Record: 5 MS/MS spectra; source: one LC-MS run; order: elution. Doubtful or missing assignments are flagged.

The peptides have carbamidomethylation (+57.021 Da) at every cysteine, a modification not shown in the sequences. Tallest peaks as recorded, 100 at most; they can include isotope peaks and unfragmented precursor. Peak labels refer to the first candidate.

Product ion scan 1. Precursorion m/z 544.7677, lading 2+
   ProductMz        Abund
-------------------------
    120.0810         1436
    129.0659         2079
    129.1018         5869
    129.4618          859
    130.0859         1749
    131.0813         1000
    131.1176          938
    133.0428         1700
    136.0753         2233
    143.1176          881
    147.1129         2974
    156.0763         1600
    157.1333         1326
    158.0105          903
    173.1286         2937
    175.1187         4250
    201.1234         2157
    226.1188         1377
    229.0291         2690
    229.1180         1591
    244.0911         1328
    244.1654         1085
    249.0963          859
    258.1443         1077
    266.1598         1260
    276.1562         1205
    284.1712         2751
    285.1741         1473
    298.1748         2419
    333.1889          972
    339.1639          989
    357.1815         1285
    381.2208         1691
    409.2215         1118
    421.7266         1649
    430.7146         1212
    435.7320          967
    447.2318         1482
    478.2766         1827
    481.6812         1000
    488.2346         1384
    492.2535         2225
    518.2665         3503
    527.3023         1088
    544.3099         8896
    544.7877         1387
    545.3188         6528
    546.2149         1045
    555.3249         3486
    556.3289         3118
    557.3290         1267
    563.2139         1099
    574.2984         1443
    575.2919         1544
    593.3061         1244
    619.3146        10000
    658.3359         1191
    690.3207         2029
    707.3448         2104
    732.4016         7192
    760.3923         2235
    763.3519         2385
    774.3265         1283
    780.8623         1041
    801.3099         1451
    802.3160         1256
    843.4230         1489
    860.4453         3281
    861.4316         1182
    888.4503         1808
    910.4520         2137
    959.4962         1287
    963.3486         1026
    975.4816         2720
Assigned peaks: no assignments
Call: unidentified
Part of the spectrum fits: LDQLTANSAR, 2+, precursor 544.79. Ions: 175.1187: y1; 229.1180: b2; 333.1889: y3; 447.2318: y4; 518.2665: y5; 619.3146: y6; 732.4016: y7; 843.4230: b8; 975.4816: y9

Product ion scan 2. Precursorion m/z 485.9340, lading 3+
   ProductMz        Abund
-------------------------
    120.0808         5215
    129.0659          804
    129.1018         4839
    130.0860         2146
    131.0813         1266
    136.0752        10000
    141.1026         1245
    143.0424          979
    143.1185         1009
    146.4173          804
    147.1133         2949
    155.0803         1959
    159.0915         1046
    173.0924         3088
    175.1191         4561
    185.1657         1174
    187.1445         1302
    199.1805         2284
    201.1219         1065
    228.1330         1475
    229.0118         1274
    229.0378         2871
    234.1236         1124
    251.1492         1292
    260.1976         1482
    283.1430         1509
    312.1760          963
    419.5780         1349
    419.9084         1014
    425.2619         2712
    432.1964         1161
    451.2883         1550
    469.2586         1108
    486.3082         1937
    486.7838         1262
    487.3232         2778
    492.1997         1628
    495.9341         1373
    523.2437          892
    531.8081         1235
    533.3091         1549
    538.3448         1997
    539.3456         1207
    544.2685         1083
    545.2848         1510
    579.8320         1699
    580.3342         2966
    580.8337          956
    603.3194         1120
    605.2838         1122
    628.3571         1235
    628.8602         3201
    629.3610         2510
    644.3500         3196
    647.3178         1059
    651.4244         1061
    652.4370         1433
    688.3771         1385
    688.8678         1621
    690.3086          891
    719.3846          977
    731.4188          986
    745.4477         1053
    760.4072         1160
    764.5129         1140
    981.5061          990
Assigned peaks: 175.1191: y1; 312.1760: y2; 425.2619: y3; 538.3448: y4; 651.4244: y5; 764.5129: y6; 451.2883: y7++; 579.8320: y9++; 628.3571: y10++; 173.0924: a2; 539.3456: y4 isotope
Call: EAPPCHLLIIHR - 99%
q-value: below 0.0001 | Species: Homo sapiens

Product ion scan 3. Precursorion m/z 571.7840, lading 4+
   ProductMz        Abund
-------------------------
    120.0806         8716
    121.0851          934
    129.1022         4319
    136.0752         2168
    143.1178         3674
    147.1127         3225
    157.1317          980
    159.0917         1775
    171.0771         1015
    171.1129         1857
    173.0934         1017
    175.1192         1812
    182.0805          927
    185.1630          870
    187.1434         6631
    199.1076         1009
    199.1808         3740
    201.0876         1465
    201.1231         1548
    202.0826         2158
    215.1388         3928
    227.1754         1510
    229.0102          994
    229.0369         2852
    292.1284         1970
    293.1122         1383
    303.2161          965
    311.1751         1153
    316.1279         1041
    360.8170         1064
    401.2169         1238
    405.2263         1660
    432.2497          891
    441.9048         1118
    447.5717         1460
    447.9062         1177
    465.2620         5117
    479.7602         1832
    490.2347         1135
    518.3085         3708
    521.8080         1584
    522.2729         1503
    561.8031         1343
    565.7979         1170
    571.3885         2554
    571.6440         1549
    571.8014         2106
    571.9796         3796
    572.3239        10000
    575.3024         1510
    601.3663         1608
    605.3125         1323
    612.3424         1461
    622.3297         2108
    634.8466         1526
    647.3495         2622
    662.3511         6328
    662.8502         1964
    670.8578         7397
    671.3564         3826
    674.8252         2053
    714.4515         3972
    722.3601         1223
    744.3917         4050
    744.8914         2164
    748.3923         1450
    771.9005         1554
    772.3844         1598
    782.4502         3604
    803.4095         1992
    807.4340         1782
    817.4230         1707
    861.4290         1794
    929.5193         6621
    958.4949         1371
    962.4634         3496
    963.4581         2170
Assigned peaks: 175.1192: y1; 303.2161: y2; 432.2497: y3; 861.4290: y6; 962.4634: y7; 674.8252: y11++; 405.2263: b3; 518.3085: b4; 647.3495: b5; 748.3923: b6; 522.2729: y8-H2O++; 817.4230: b7-H2O; 120.0806: imm F; 159.0917: imm W; 121.0851: imm F isotope; 963.4581: y7 isotope
Call: RTFLETSTDTAVTNEWEKR - 99%
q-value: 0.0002 | Species: Homo sapiens

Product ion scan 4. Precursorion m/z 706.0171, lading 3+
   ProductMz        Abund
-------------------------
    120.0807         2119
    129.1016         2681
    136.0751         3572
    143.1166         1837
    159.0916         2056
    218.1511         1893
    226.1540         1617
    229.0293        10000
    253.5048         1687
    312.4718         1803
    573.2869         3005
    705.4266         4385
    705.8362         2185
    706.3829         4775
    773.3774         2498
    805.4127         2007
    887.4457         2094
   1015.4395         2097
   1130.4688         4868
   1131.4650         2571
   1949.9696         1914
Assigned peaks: no assignments
Call: unidentified

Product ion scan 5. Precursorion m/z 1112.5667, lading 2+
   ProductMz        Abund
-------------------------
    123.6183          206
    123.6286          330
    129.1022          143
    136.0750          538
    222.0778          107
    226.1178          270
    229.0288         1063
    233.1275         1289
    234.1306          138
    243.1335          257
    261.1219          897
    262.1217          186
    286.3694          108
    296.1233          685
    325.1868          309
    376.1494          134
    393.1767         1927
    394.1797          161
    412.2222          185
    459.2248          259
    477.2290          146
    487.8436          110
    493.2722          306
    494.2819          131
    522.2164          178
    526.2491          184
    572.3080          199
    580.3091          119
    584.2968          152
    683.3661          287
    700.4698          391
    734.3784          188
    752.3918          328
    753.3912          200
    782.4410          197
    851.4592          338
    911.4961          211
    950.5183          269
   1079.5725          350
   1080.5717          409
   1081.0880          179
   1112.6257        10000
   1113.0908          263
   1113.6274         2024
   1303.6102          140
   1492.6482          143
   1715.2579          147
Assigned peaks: no assignments
Call: no reliable match

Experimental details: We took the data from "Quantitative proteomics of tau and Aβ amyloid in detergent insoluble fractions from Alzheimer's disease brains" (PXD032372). The sample analysed here came from Homo sapiens. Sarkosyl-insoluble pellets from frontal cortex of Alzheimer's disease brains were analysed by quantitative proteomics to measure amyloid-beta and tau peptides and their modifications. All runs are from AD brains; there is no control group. Sample details: material: frontal cortex; clinical group: Alzheimer's disease. Digestion: trypsin. Acquisition: HCD on Orbitrap Eclipse.